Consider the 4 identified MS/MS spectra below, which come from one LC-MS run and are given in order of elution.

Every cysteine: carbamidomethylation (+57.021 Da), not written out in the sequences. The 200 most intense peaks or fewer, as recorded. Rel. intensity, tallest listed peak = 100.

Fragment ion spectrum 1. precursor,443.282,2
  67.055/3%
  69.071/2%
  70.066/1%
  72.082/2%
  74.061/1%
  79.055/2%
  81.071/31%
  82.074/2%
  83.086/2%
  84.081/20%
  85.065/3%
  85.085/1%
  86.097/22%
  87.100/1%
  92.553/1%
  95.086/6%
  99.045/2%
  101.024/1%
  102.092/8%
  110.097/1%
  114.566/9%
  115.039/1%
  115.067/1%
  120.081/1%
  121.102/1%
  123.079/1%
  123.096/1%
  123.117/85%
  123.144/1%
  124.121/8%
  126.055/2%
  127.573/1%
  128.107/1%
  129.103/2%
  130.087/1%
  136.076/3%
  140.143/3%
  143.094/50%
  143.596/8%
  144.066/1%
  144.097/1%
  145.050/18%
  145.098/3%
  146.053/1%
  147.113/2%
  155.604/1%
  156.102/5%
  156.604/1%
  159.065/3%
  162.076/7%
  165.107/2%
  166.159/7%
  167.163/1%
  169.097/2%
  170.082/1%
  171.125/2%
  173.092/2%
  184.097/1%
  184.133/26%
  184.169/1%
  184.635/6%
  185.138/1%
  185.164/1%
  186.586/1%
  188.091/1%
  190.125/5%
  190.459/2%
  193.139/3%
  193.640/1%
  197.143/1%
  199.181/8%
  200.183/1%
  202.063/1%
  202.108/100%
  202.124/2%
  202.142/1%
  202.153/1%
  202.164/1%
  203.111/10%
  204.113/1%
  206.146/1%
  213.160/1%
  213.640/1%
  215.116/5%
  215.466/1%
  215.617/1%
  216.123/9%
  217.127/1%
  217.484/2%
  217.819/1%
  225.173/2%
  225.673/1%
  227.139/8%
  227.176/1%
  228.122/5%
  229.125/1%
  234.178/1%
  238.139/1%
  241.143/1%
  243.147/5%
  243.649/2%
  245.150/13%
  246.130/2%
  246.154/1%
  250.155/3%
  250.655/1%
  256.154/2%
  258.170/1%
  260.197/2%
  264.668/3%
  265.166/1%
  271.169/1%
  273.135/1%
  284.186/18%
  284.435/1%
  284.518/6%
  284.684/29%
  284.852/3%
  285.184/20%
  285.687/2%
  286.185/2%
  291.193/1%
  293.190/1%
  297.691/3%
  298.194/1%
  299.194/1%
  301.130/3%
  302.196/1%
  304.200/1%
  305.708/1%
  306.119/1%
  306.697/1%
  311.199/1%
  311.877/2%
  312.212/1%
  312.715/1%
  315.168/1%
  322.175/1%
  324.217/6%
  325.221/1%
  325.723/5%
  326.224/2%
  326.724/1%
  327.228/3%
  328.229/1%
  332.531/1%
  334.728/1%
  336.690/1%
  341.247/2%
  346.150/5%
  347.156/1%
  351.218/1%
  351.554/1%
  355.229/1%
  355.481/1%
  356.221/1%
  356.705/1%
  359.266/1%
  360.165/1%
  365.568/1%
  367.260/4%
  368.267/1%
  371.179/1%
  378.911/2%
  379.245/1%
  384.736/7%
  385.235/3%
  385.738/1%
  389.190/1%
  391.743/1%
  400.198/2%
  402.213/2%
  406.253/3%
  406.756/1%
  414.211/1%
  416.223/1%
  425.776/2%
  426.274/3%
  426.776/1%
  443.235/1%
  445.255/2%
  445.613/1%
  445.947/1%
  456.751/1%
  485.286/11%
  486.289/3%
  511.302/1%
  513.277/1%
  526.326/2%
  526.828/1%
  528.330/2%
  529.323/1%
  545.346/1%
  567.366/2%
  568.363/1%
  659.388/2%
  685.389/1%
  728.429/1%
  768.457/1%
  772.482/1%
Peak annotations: y1 = 147.113, y2 = 260.197, y3 = 359.266, y4 = 545.346, y5 = 659.388, b2 = 227.176, y1-H2O = 129.103, y1-NH3 = 130.087, a2 = 199.181, immonium V = 72.082, immonium K-NH3 = 84.081, immonium L/I = 86.097, immonium K-NH3 iso1 = 85.085, immonium L/I iso1 = 87.100, a2 iso1 = 200.183
Best hit: IINWVLK, 90%

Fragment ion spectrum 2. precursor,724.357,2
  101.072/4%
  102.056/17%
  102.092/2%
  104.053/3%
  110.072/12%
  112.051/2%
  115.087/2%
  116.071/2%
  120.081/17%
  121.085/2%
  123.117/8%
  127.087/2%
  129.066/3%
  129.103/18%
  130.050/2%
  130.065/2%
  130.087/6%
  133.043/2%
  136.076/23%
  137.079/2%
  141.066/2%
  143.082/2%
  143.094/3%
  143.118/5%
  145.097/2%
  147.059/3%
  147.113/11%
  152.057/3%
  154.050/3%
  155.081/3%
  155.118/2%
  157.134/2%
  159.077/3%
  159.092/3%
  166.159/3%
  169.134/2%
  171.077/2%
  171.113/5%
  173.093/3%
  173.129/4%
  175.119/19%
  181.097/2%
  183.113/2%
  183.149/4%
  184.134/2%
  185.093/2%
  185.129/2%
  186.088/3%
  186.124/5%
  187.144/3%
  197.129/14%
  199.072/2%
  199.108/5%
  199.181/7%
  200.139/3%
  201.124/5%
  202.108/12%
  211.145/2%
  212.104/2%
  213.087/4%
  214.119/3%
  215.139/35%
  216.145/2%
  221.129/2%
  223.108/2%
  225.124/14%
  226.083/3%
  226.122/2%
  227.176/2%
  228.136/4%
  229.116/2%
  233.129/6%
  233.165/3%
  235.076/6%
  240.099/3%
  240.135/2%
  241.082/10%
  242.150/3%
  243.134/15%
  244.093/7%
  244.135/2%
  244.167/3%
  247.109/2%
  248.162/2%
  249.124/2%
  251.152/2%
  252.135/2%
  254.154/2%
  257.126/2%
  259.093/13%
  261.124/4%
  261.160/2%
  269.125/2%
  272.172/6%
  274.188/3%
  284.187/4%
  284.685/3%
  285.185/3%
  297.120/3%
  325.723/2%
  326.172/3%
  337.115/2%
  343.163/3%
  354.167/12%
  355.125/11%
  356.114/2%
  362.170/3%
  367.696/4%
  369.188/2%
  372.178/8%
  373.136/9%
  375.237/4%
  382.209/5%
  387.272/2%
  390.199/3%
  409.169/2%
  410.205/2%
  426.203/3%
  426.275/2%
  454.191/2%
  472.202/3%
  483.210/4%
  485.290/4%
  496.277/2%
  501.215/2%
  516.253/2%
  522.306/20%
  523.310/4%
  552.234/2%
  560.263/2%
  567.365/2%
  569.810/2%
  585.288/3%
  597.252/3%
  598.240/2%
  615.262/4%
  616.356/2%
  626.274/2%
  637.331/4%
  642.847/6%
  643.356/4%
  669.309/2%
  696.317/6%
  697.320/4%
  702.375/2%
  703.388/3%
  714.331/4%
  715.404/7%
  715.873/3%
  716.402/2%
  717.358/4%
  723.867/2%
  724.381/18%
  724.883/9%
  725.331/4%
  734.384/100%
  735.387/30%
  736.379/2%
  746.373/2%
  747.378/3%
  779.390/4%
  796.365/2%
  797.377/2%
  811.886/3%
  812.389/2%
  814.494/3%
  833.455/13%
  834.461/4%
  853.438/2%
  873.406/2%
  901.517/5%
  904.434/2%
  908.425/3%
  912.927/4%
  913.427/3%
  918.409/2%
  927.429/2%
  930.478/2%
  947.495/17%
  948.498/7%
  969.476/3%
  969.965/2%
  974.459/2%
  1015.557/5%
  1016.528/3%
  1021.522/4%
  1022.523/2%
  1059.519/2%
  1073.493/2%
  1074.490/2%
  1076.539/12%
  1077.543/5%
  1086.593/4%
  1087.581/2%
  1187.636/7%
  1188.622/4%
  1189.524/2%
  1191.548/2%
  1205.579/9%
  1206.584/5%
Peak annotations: y1 = 175.119, y2 = 274.188, y3 = 375.237, y4 = 522.306, y5 = 637.331, y6 = 734.384, y6 2+ = 367.696, y7 = 833.455, y8 = 947.495, y9 = 1076.539, y10 = 1205.579, b2 = 243.134, b3 = 372.178, b4 = 501.215, b5 = 615.262, b6 = 714.331, y6-NH3 = 717.358, y8-NH3 = 930.478, y9-NH3 = 1059.519, b2-H2O = 225.124, b3-H2O = 354.167, b4-H2O = 483.210, b5-H2O = 597.252, b5-NH3 = 598.240, b6-H2O = 696.317, a1 = 102.056, a2 = 215.139, int VP-CO = 169.134, int TV-CO = 173.129, int TV-H2O = 183.113, int PD-CO = 185.093, int NV-CO = 186.124, int VP = 197.129, int TV = 201.124, int PD = 213.087, int NV = 214.119, int FT-CO = 221.129, int EN-H2O = 226.083, int EE-H2O = 241.082, int EN = 244.093, int FT = 249.124, int EE = 259.093, int ENV = 343.163, int EEN-H2O = 355.125, int EEN = 373.136, int NVPD = 426.203, int EENV = 472.202, immonium F = 120.081, immonium F iso1 = 121.085, a2 iso1 = 216.145, b2 iso1 = 244.135, y4 iso1 = 523.310, b6-H2O iso1 = 697.320, y6 iso1 = 735.387, y7 iso1 = 834.461, y8 iso1 = 948.498, y9 iso1 = 1077.543, y10 iso1 = 1206.584
Best hit: ELEENVPDFTVR, 99%

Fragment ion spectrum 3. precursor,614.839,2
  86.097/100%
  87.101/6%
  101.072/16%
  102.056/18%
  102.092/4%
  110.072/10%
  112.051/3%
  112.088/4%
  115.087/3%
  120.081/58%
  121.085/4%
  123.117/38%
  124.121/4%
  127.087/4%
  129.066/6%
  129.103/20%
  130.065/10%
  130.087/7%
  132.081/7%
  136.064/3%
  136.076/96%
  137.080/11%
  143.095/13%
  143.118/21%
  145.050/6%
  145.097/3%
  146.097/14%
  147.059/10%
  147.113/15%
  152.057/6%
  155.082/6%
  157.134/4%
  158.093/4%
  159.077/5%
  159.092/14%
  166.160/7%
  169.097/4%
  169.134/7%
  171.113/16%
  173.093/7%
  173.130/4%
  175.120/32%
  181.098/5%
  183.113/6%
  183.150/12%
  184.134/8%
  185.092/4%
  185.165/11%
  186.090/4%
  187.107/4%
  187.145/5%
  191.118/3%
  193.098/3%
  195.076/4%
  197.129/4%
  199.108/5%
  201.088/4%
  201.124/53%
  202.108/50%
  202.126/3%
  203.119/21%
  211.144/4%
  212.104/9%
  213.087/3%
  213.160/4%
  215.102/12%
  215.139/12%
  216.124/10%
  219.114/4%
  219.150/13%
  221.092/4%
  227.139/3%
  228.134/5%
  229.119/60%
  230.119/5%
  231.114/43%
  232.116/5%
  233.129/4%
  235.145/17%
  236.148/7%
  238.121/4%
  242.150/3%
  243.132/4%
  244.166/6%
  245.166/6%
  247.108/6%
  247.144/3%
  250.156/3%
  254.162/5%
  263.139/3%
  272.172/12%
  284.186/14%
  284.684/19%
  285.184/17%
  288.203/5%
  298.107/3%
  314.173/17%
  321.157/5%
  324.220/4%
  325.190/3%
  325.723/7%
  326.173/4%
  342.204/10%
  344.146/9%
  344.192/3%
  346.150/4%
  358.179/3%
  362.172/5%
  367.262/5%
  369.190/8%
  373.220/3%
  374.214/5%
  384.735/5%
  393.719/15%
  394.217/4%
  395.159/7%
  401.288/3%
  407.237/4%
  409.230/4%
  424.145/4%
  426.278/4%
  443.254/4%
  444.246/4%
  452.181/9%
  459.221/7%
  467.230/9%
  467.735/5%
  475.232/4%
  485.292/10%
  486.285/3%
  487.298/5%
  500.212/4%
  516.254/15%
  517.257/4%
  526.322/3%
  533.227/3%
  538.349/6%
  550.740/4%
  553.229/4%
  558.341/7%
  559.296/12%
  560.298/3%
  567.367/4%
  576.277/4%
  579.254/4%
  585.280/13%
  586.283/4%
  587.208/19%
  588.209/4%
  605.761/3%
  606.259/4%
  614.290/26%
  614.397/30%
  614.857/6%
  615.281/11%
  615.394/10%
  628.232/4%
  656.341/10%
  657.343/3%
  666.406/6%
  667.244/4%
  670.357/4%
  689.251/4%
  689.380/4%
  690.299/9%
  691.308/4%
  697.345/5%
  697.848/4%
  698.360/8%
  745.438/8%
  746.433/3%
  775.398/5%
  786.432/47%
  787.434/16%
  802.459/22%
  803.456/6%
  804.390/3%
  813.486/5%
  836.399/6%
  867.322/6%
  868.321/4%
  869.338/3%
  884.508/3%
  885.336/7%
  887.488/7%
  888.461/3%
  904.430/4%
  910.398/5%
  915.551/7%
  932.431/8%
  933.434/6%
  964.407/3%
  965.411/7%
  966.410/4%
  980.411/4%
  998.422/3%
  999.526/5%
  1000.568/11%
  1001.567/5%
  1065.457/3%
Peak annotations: y1 = 175.120, y4 = 374.214, y5 = 487.298, y6 = 558.341, y7 = 689.380, y8 = 786.432, y8 2+ = 393.719, y9 = 887.488, y9 2+ = 444.246, y10 = 1000.568, b2 = 229.119, b3 = 342.204, b4 = 443.254, y1-NH3 = 158.093, a2 = 201.124, immonium L/I = 86.097, immonium E = 102.056, immonium R-NH3 = 112.088, immonium L/I iso1 = 87.101, a2 iso1 = 202.126, y8 2+ iso1 = 394.217, y8 iso1 = 787.434, y10 iso1 = 1001.567
Best hit: VELTPMAIAAGR, 99%
Probable second peptide in the scan: DLDAFQHIIR (2+, m/z 614.33): y2 = 288.203, b3 = 344.146, y3 = 401.288, y4 = 538.349, y5 = 666.406, y7 = 884.508

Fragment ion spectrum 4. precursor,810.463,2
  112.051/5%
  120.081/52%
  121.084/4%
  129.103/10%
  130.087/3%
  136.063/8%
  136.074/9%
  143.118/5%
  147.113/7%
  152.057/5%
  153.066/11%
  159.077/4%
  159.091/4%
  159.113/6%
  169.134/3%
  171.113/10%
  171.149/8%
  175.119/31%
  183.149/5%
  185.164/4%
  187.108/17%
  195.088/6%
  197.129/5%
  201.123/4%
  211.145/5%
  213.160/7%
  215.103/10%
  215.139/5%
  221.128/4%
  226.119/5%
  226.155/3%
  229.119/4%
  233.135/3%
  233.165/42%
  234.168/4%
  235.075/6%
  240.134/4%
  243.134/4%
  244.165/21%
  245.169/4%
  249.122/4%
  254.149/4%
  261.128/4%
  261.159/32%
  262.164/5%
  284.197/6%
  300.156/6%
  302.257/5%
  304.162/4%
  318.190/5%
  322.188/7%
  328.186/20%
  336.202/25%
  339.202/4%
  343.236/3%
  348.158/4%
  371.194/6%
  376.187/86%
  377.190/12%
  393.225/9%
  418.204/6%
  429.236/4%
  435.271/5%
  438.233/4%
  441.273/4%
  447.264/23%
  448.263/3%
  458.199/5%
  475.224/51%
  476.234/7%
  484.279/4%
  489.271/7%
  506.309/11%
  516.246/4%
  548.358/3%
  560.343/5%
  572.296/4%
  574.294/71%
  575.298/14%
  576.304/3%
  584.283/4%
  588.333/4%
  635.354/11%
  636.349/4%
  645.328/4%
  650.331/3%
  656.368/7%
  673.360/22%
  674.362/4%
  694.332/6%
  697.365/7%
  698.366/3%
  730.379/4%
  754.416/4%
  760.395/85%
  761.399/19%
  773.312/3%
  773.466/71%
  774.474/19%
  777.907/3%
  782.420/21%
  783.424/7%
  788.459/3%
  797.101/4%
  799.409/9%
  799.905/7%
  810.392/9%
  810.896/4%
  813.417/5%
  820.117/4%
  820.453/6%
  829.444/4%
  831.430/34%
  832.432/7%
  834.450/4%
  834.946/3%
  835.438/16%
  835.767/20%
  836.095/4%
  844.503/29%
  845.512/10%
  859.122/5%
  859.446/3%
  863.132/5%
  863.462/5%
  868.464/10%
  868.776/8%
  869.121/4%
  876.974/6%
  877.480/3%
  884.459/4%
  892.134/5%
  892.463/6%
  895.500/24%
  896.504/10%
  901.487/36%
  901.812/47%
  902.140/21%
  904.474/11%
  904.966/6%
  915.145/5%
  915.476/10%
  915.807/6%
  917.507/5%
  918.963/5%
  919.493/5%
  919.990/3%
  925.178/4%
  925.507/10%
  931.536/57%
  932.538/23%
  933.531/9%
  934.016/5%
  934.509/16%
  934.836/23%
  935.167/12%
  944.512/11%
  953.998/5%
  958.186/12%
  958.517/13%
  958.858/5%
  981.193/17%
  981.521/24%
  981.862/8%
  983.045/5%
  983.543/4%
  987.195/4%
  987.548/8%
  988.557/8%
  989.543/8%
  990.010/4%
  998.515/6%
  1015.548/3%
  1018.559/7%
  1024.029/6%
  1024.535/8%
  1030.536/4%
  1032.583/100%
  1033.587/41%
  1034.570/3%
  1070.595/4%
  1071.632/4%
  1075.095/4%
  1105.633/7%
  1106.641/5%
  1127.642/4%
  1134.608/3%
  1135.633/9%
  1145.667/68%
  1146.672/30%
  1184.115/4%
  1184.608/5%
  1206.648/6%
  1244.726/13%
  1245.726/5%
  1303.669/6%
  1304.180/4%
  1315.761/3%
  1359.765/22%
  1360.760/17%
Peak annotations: y1 = 175.119, y2 = 322.188, y3 = 435.271, y4 = 548.358, y6 = 773.466, y7 = 844.503, y8 = 931.536, y9 = 1032.583, y10 = 1145.667, y11 = 1244.726, y12 = 1359.765, b2 = 261.159, b3 = 376.187, b9 = 944.512, y9-NH3 = 1015.548, b8-H2O = 829.444, a2 = 233.165, int LDV = 328.186, int PQL = 339.202, int DVLT = 429.236, int LDVL = 441.273, immonium F = 120.081, immonium F iso1 = 121.084, a2 iso1 = 234.168, b2 iso1 = 262.164, b3 iso1 = 377.190, y6 iso1 = 774.474, y7 iso1 = 845.512, y8 iso1 = 932.538, y9 iso1 = 1033.587, y10 iso1 = 1146.672, y11 iso1 = 1245.726, y12 iso1 = 1360.760
Best hit: FLDVLTSAPQLLFR, 99%

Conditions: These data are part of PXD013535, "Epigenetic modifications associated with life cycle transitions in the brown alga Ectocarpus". The sample derives from Ectocarpus siliculosus. Recorded for this sample: strain: Ec32; material: histones from isolated nuclei; extract: acid-extracted histones, SDS-PAGE gel band, protease digest. Enzyme: trypsin. Peptides were fragmented with HCD and the spectra were recorded on Q Exactive HF-X.